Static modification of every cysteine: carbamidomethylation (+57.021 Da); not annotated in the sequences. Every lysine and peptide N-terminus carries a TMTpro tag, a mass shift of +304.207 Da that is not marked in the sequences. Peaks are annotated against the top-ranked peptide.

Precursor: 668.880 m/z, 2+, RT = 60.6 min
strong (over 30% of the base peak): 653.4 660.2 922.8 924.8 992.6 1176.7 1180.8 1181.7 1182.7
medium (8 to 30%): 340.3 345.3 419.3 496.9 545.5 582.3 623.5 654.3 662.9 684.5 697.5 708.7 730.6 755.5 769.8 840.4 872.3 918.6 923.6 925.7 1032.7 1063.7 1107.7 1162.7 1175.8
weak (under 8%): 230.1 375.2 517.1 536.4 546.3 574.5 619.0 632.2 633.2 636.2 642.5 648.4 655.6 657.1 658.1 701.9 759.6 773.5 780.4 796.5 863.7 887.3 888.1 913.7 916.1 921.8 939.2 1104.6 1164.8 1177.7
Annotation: 345.3 is y3, 684.5 is y6, 755.5 is y7, 918.6 is y8, 419.3 is b1, 582.3 is b2, 653.4 is b3, 863.7 is b5, 992.6 is b6, 1063.7 is b7, 1162.7 is b8, 660.2 is precursor-H2O++, 654.3 is b3 isotope
Rank 1: NYAPLEAVR [firm, 99%]
Mods: only the fixed ones | Formula: C54[13C]7H98N14[15N]2O17 | Calculated mass: 1335.7471 Da | Explained intensity: 27% | Bonds covered: 7 of 8 | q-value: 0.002 | Taxon: Streptomyces venezuelae | Residues whose order the peaks leave open: P4-L5

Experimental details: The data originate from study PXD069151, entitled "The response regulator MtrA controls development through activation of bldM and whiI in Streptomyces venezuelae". The sample was obtained from Streptomyces venezuelae. The study asks how the response regulator MtrA controls development in Streptomyces venezuelae, whose deletion mutant is bald on R2YE but sporulates on MYM agar. Wild-type and mtrA deletion strains were grown on MYM or R2YE (without glucose) agar and compared by TMT-multiplexed proteomics. Mycelium from 5-day agar colonies lysed (SDS, French press, boiling), methanol/chloroform precipitated, trypsin digested, TMT16plex (12 channels) labelled, pooled, high-pH reversed-phase fractionated, analysed on Orbitrap Eclipse with RTS. Protease for the digest: trypsin. The fragmentation method was CID, and the measurements were made on Orbitrap Eclipse. MS2 resolution: low (0.5 m/z tolerance).